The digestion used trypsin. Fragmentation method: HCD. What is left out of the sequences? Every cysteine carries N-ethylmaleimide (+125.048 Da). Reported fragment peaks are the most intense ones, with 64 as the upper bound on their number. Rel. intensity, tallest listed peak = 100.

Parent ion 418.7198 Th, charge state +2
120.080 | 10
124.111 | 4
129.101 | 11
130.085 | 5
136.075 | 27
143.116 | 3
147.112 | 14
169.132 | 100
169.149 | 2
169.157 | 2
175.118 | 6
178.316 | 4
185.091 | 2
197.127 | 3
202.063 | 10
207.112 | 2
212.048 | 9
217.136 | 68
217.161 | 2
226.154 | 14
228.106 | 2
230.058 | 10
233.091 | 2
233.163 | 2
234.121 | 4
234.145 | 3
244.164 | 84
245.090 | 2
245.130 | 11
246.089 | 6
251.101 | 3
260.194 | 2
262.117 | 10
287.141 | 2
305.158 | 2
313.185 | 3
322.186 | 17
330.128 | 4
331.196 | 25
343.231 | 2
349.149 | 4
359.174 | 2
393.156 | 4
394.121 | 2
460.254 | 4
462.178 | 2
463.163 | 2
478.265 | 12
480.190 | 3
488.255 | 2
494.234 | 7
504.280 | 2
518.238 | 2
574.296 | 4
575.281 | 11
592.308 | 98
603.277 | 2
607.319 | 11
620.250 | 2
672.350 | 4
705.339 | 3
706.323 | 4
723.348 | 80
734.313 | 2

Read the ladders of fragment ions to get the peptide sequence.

For precursor m/z 418.7198 and charge 2+: neutral mass 835.425 Da.

Reading from the C-terminal end, the y series starts at water plus a proton (19.018):
y1 147.112: +128.094 = K
y2 244.164: +97.052 = P
y3 331.196: +87.032 = S
y4 478.265: +147.069 = F
y5 592.308: +114.043 = N
y6 723.348: +131.040 = M
Taking the last y ion from MH+ leaves 113.08 = L/I

b series, read from the N-terminus, starting from a proton (1.007):
b2 245.130: +244.123 = a gap consistent with F + P, or L/I + M
b3 359.174: +114.044 = N

Peptide matched to the spectrum: LMNFSPK, computed mass 835.426 Da. Note that the steps do not separate L from I.

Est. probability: 99%
Peaks accounted for: immonium F = 120.080, y1-H2O = 129.101, y1-NH3 = 130.085, y1 = 147.112, int(SP) = 185.091, a2 = 217.136, y2-H2O = 226.154, int(NF-CO) = 234.121, y2 = 244.164, b2 = 245.130, int(MN) = 246.089, int(NF) = 262.117, y3-H2O = 313.185, y3 = 331.196, int(NFS) = 349.149, b3 = 359.174, int(MNF) = 393.156, y4-H2O = 460.254, y4 = 478.265, int(MNFS) = 480.190, y5-H2O = 574.296, y5-NH3 = 575.281, y5 = 592.308, y6-H2O = 705.339, y6-NH3 = 706.323, y6 = 723.348